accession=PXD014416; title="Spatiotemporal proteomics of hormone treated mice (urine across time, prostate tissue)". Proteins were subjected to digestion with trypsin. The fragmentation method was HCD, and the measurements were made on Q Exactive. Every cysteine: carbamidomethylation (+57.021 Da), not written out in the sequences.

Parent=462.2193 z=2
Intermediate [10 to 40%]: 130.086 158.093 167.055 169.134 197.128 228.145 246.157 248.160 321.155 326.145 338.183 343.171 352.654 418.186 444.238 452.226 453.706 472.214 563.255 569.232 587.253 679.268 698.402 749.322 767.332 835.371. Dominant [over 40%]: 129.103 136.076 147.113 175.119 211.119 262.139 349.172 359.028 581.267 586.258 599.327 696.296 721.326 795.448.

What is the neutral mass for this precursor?
(m/z − 1.00728) × 2 = 922.424 Da.

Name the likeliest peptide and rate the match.
ARDENYR - 99%

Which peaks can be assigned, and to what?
{"175.119": "y1", "338.183": "y2", "452.226": "y3", "581.267": "y4", "696.296": "y5", "228.145": "b2", "343.171": "b3", "472.214": "b4", "586.258": "b5", "749.322": "b6", "158.093": "y1-NH3", "321.155": "y2-NH3", "563.255": "y4-H2O", "679.268": "y5-NH3", "835.371": "y6-NH3", "418.186": "y6-NH3++", "211.119": "b2-NH3", "326.145": "b3-NH3", "569.232": "b5-NH3", "721.326": "a6", "453.706": "p-NH3++", "136.076": "Y immonium"}

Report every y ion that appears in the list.
y1, y2, y3, y4 and y5.

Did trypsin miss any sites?
1 altogether: after R2.